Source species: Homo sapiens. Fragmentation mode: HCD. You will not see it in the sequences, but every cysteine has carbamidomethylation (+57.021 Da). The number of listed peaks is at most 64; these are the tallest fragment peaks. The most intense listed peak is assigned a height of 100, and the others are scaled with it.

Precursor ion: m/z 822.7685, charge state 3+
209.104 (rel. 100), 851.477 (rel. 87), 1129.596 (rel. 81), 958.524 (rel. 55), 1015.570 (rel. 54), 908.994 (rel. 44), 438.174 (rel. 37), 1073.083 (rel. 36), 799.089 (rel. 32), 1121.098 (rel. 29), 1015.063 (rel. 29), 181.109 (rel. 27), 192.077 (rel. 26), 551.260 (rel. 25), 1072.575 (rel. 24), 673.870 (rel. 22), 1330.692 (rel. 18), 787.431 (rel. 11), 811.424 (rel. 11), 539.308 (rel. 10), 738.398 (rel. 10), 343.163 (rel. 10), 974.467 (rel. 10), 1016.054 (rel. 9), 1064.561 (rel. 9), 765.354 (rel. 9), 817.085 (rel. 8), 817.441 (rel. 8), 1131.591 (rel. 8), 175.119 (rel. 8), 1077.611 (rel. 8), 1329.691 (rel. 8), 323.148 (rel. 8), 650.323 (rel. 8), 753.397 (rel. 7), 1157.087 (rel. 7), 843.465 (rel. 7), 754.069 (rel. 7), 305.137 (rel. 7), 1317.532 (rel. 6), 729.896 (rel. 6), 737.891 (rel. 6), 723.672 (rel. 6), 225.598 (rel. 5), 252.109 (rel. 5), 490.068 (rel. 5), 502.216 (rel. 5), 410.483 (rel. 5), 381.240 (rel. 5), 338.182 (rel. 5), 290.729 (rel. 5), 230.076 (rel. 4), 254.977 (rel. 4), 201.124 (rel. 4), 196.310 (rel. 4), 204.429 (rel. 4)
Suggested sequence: AHNDLVDKVQPGDRVNVTGIYR
Confidence: 0.99
Not ruled out: nothing close
Elemental formula: C106H172N34O34 | Residues whose order the peaks leave open: P11-D13, R14-I20
Matched peaks:
209.104 (rel. 100) b2, 851.477 (rel. 87) y15²⁺, 1129.596 (rel. 81) y20²⁺, 958.524 (rel. 55) y17²⁺, 1015.570 (rel. 54) y18²⁺ iso1, 908.994 (rel. 44) y16²⁺, 438.174 (rel. 37) b4, 1073.083 (rel. 36) y19²⁺ iso1, 799.089 (rel. 32) y21³⁺, 1121.098 (rel. 29) y20-NH3²⁺, 1015.063 (rel. 29) y18²⁺, 181.109 (rel. 27) a2, 192.077 (rel. 26) ?, 551.260 (rel. 25) b5, 1072.575 (rel. 24) y19²⁺, 673.870 (rel. 22) y12²⁺, 1330.692 (rel. 18) ?, 787.431 (rel. 11) y14²⁺, 811.424 (rel. 11) ?, 539.308 (rel. 10) y9²⁺, 738.398 (rel. 10) y13²⁺ iso1, 343.163 (rel. 10) internal NDL, 974.467 (rel. 10) ?, 1016.054 (rel. 9) ?, 1064.561 (rel. 9) ?, 765.354 (rel. 9) b7, 817.085 (rel. 8) parent-NH3³⁺, 817.441 (rel. 8) ?, 1131.591 (rel. 8) ?, 175.119 (rel. 8) y1, 1077.611 (rel. 8) y9, 1329.691 (rel. 8) y12-NH3, 323.148 (rel. 8) b3, 650.323 (rel. 8) b6, 753.397 (rel. 7) ?, 1157.087 (rel. 7) ?, 843.465 (rel. 7) ?, 754.069 (rel. 7) ?, 305.137 (rel. 7) b3-H2O, 1317.532 (rel. 6) ?, 729.896 (rel. 6) ?, 737.891 (rel. 6) y13²⁺, 723.672 (rel. 6) ?, 225.598 (rel. 5) ?, 252.109 (rel. 5) internal HN, 490.068 (rel. 5) ?, 502.216 (rel. 5) ?, 410.483 (rel. 5) ?, 381.240 (rel. 5) ?, 338.182 (rel. 5) y2, 290.729 (rel. 5) ?, 230.076 (rel. 4) internal ND, 254.977 (rel. 4) ?, 201.124 (rel. 4) internal VT, 196.310 (rel. 4) ?, 204.429 (rel. 4) ?